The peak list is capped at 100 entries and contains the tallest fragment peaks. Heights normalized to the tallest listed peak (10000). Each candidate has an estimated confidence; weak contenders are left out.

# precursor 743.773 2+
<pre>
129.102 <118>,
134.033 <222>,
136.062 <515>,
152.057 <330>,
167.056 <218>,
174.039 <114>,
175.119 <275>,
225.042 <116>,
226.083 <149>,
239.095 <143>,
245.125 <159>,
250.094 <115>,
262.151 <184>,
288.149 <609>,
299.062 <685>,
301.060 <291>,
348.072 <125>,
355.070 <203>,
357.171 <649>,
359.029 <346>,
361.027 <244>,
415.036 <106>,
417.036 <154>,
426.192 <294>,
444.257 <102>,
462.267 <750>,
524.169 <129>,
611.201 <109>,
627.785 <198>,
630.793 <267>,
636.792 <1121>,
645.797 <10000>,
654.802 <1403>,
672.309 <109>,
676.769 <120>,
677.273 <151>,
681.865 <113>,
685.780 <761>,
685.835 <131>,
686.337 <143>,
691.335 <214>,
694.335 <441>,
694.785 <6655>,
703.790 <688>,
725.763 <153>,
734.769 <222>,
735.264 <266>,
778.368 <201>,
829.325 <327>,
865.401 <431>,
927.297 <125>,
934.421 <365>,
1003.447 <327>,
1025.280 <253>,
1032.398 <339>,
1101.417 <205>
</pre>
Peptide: RMS[+79.9663]S[+79.9663]SSGGDSISR, probability 0.95
Modifications: phosphorylation on S3 and phosphorylation on S4
Chemical formula: C49H89N19O28P2S
Monoisotopic mass: 1485.5320 Da
Bonds covered: 8 of 12
Observed mass: 1485.531 Da
Order taken from the database: R1-M2, G7-D9, S10-I11
Matched peaks:
694.785  precursor-98(2+)
462.267  y4
357.171  b3-98
288.149  b2
865.401  y9
934.421  y10-98
1032.398  y10
175.119  y1
735.264  precursor-17(2+)
1025.280  b9
734.769  precursor-18(2+)
691.335  y7
1101.417  y11-98
778.368  y8
262.151  y2
245.125  y2-17
524.169  b4-98
927.297  b9-98
611.201  b5-98
444.257  y4-18

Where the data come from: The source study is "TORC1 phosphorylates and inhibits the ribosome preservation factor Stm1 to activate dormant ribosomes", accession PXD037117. The study's record names Saccharomyces cerevisiae and Homo sapiens. Recorded for this sample: extract: phosphopeptides (Fe(III)-IMAC enrichment). The experiment used Orbitrap Fusion Lumos as its mass spectrometer.